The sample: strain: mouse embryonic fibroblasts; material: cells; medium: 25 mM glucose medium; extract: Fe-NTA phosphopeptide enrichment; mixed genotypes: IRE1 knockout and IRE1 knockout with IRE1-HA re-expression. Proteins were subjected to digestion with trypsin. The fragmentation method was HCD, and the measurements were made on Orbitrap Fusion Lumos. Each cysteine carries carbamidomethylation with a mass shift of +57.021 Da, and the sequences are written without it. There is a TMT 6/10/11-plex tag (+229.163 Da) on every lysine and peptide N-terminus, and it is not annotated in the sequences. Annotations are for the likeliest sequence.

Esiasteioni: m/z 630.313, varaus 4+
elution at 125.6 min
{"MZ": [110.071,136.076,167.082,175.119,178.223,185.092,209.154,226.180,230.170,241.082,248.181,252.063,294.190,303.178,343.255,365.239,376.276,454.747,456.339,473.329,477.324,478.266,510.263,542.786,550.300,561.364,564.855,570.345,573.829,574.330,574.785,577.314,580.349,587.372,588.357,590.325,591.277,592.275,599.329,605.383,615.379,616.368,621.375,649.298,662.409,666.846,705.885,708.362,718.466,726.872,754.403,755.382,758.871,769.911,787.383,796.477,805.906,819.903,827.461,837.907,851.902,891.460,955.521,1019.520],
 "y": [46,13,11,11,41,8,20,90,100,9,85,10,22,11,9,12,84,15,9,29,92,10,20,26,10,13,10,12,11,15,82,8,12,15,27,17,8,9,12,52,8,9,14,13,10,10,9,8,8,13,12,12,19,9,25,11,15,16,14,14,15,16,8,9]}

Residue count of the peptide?
Its length is 17 residues.

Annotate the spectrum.
y1 +K at 376.276, y2 +T at 477.324, y3 +Q at 605.383, y4 +I at 718.466, b4 at 754.403, b5 +H at 891.460, b6 +Q at 1019.520, b6++ at 510.263, b7++ +E at 574.785, b9++ +LA at 666.846, y3-H2O at 587.372, y3-NH3 at 588.357, y3-H2O++ at 294.190, b5-CH4SO at 827.461, b6-CH4SO at 955.521, b11-H3PO4++ at 758.871, b12-H3PO4++ at 787.383, b13-H3PO4++ at 851.902, a1 at 365.239, imm H at 110.071, imm Y at 136.076, tag ion at 230.170

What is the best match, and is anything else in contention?
YM[Oxidation]LTHQELAS[Phospho]DGEIQTK - confident

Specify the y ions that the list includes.
y1, y2, y3 and y4.

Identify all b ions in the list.
b4, b5, b6, b7 and b9.